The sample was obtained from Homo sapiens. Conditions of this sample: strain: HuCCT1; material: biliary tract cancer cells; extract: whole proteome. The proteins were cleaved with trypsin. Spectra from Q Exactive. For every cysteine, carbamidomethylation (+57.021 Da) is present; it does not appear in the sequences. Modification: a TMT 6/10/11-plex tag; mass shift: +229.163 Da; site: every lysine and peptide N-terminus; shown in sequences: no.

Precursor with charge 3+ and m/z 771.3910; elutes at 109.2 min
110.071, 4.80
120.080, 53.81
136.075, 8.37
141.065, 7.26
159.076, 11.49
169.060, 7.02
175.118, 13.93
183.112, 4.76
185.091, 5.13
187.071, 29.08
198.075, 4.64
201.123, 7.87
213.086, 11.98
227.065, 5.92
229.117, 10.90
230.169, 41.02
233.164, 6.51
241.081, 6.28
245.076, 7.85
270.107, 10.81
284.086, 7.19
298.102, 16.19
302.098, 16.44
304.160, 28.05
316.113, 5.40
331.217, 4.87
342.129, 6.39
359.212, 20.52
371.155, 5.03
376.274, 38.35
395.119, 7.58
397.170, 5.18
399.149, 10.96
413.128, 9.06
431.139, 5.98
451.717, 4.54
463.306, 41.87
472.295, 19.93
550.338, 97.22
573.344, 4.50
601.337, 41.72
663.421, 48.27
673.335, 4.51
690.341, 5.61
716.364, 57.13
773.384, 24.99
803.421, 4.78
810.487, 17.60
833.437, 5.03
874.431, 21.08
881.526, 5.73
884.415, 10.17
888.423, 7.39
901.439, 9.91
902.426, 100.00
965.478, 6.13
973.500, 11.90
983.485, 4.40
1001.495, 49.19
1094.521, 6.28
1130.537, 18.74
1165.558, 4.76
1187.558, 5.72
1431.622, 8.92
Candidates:
  ELEN[+0.9840]GEVEGEDAFLSSK (99%)
Modifications: deamidation on N4; Elemental formula: C94[13C]8H160N20[15N]2O38; Error: +1.7 ppm; Matched intensity: 81%; Cleavages seen: 15 of 16; Protein: Leucine zipper protein 1 (LUZP1, Q86V48); Taxon: Homo sapiens; Observed mass: 2311.151 Da
Peaks accounted for: immonium F 120.080 | internal-GE-CO 159.076 | internal-GE-H2O 169.060 | internal-LS-H2O 183.112 | internal-GE 187.071 | internal-LS 201.123 | internal-EN[+0.9840]-H2O 227.065 | internal-EV 229.117 | whole tag 230.169 | internal-EN[+0.9840] 245.076 | internal-EN[+0.9840]G-H2O 284.086 | internal-EGE-H2O 298.102 | internal-EN[+0.9840]G 302.098 | internal-EGE 316.113 | a1 331.217 | b1 359.212 | y1 376.274 | internal-EN[+0.9840]GE 431.139 | y2 463.306 | b2 472.295 | y3 550.338 | a3 573.344 | b3 601.337 | y4 663.421 | b4 716.364 | b5 773.384 | y5 810.487 | a6 874.431 | y6 881.526 | b6-H2O 884.415 | b6 902.426 | a7 973.500 | b7-H2O 983.485 | b7 1001.495 | b8 1130.537 | b9 1187.558 | b11 1431.622